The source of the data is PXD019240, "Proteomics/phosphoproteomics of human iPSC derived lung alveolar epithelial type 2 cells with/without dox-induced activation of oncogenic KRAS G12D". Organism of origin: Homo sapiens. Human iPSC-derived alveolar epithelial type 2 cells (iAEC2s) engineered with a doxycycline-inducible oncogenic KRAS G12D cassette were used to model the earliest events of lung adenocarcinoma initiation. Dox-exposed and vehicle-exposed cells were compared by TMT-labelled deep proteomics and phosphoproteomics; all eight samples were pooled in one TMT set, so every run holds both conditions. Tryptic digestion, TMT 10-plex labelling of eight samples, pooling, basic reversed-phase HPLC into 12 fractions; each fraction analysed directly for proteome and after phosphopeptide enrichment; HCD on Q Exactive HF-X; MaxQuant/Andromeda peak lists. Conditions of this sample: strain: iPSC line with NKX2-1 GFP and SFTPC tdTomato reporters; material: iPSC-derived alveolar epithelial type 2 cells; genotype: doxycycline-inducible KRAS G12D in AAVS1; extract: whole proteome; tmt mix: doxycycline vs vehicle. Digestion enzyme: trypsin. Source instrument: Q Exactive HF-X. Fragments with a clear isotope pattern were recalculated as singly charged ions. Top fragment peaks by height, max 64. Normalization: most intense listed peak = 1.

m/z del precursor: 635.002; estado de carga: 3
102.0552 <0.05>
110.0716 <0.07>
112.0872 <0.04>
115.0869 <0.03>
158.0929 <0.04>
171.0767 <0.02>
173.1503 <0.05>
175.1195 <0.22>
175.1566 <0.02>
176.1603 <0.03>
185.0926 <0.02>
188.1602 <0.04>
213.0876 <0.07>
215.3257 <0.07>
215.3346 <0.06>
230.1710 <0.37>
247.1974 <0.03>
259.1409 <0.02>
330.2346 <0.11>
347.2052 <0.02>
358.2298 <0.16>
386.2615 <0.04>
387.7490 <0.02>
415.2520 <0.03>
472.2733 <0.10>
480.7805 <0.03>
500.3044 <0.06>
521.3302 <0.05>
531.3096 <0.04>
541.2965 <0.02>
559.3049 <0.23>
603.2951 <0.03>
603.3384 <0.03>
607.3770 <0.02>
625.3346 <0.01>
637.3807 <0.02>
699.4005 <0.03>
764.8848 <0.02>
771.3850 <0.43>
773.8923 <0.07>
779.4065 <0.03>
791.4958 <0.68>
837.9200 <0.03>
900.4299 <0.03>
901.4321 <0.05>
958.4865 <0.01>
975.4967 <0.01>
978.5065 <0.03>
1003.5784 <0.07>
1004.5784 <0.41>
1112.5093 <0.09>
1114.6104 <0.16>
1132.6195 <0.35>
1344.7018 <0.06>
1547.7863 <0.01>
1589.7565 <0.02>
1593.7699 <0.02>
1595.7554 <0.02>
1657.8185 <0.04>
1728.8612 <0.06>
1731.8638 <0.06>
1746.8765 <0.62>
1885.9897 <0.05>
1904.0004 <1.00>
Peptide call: [TMT6plex]-QGGSPDEPDSK[TMT6plex]ATR [secure]
Calculated mass: 1901.9849 Da | Matched intensity: 51% | Bond coverage: 9 of 13 | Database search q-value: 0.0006 | Source protein: A-kinase anchor protein 8-like (AKAP8L, Q9ULX6) | Location: 280-293
Assigned peaks: 175.1195 is y1, 347.2052 is y3, 791.4958 is y5, 1003.5784 is y7, 1132.6195 is y8, 1344.7018 is y10, 358.2298 is b1, 415.2520 is b2, 472.2733 is b3, 559.3049 is b4, 771.3850 is b6, 900.4299 is b7, 1112.5093 is b9, 158.0929 is y1-NH3, 259.1409 is y2-NH3, 1114.6104 is y8-H2O, 764.8848 is y13-NH3²⁺, 541.2965 is b4-H2O, 330.2346 is a1, 531.3096 is a4, 185.0926 is SP internal, 213.0876 is PD internal, 102.0552 is imm. E, 112.0872 is imm. R-NH3, 230.1710 is cleaved tag